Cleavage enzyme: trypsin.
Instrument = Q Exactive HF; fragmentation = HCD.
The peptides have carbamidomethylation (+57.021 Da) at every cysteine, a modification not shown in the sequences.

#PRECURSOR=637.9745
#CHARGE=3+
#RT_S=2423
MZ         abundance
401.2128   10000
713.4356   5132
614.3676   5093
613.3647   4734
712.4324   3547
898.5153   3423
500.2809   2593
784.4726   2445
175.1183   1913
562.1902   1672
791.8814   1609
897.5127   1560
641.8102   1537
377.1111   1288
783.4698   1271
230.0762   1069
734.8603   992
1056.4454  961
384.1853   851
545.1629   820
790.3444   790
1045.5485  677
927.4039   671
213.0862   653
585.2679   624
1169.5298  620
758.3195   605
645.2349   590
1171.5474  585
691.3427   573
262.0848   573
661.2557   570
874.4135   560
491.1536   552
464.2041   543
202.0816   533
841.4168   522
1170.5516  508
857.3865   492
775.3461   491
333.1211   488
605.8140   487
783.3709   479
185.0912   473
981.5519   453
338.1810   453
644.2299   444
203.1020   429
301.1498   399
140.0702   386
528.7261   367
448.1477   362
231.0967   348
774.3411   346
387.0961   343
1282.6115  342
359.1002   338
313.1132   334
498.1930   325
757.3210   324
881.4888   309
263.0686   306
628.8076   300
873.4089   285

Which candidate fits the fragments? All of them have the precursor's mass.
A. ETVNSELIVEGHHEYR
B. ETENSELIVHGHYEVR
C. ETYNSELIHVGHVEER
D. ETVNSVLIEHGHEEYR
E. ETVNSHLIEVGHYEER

D, sequence ETVNSVLIEHGHEEYR. A count of matched b and y ions gives 9 for A, 3 for B, 3 for C, 16 for D and 7 for E.

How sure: 0.99
Peak identities:
- 175.1183: y1
- 203.1020: a2
- 213.0862: b2-H2O
- 231.0967: b2
- 338.1810: y2
- 464.2041: y7^2+
- 528.7261: y8^2+
- 585.2679: y9^2+
- 641.8102: y10^2+
- 691.3427: y11^2+
- 734.8603: y12^2+
- 783.3709: y13-NH3^2+
- 790.3444: y6
- 791.8814: y13^2+
- 841.4168: y14^2+
- 927.4039: y7
- 1056.4454: y8
- 1169.5298: y9
- 1282.6115: y10